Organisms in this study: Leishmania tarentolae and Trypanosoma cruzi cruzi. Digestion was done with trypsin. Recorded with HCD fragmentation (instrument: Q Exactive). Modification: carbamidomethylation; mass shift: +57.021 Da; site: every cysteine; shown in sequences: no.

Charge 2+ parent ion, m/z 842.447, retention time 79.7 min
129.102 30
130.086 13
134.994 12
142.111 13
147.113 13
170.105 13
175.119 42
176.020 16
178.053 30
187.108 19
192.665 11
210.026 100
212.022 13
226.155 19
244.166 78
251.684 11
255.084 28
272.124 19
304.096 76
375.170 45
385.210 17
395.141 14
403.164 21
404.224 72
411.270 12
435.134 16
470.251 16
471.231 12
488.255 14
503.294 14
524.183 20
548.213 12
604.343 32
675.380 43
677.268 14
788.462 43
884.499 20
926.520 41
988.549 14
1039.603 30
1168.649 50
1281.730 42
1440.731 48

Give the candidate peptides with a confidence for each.
MGDVLEINNARVQPK
Conf.: secure

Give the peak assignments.
y1-H2O	129.10
y1-NH3	130.09
y1	147.11
y2-H2O	226.16
y2	244.17
internal GDV	272.12
b3	304.10
a4	375.17
internal GDVL	385.21
b4	403.16
y8	926.52
y9	1039.60
y10	1168.65
y11	1281.73
b13	1440.73

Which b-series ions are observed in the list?
b3, b4 and b13.